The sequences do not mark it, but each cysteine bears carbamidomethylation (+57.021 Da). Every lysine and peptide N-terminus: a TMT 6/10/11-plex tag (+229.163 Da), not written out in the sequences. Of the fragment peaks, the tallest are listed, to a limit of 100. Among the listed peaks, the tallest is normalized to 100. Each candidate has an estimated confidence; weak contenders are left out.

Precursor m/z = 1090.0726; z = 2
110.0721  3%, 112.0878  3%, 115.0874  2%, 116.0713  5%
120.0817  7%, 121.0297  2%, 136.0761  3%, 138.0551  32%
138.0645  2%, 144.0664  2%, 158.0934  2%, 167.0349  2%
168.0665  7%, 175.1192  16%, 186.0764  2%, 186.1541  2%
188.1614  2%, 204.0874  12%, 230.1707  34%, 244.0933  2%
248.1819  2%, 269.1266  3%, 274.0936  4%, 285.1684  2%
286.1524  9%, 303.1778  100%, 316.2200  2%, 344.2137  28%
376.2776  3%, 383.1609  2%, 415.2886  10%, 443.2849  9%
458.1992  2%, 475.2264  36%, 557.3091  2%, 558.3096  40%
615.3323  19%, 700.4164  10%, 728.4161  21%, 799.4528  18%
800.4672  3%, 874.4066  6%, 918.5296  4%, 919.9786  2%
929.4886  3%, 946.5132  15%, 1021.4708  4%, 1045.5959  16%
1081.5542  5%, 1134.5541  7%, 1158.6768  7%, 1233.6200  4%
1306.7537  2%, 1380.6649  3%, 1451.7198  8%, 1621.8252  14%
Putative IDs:
1. NVDGIAFVIFGVQDGDQR: 99%
Modified residues: only the fixed ones; Formula: C94[13C]4H152N25[15N]O30; Calculated mass: 2178.1272 Da; Precursor mass error: +1.6 ppm; Cleavages seen: 13 of 17; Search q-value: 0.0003; Source protein: Complement C3 (C3, A0ABI8ASK7); Measured neutral mass: 2178.131 Da
Peak identities:
112.0878	immonium R-NH3
120.0817	immonium F
158.0934	y1-NH3
175.1192	y1
230.1707	whole tag
244.0933	int QD
285.1684	y2-H2O
286.1524	y2-NH3
303.1778	y2
316.2200	a1
344.2137	b1
415.2886	a2
443.2849	b2
458.1992	y4-NH3
475.2264	y4
558.3096	b3
615.3323	b4
700.4164	a5
728.4161	b5
799.4528	b6
874.4066	y8
918.5296	a7
929.4886	b7-NH3
946.5132	b7
1021.4708	y9
1045.5959	b8
1081.5542	precursor-NH3²⁺
1134.5541	y10
1158.6768	b9
1233.6200	y11
1451.7198	y13
1621.8252	y15

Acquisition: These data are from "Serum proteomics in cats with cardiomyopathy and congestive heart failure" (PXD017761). Sample from Felis catus. Recorded for this sample: material: serum. The peptides result from digestion with trypsin. Spectra from Q Exactive.